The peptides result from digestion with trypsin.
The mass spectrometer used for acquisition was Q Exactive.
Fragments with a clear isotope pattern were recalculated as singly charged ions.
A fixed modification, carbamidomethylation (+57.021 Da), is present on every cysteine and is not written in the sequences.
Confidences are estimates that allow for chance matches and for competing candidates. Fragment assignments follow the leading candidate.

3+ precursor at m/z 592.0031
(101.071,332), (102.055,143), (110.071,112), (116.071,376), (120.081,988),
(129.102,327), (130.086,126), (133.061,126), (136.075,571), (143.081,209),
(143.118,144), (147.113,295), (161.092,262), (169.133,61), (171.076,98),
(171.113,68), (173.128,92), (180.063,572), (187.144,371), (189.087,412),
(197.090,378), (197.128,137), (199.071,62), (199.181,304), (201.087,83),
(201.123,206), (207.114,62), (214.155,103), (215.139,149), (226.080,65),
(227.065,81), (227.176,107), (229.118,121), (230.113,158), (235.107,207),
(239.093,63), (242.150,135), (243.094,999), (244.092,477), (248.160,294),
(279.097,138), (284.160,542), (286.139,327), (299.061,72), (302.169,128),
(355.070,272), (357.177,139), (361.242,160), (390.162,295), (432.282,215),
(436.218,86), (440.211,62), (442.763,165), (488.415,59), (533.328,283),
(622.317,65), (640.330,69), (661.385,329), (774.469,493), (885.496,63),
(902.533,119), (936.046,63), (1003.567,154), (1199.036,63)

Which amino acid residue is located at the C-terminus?
K = lysine.

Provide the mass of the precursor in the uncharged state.
1772.987 Da; that is (m/z − 1.00728) times 3.

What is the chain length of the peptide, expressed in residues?
Peptide length = 16 residues.

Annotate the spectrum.
y1 147.113
y2 248.160
y3 361.242
y4 432.282
y5 533.328
y6 661.385
y7 774.469
y8 902.533
y9 1003.567
b2 189.087
b3 302.169
y1-H2O 129.102
y1-NH3 130.086
y2-NH3++ 116.071
y8-NH3 885.496
y8-H2O++ 442.763
b2-H2O 171.076
b3-H2O 284.160
b6-H2O 640.330
a2 161.092
internal-IDQ 357.177
Imm-Q 101.071

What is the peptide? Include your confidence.
STLIDQLTQLQTALTK
How sure: firm, 99%

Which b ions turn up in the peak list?
b2 and b3.

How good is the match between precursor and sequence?
Error in ppm: -0.5 (calculated m/z 592.0034).

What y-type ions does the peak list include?
y1, y2, y3, y4, y5, y6, y7, y8 and y9.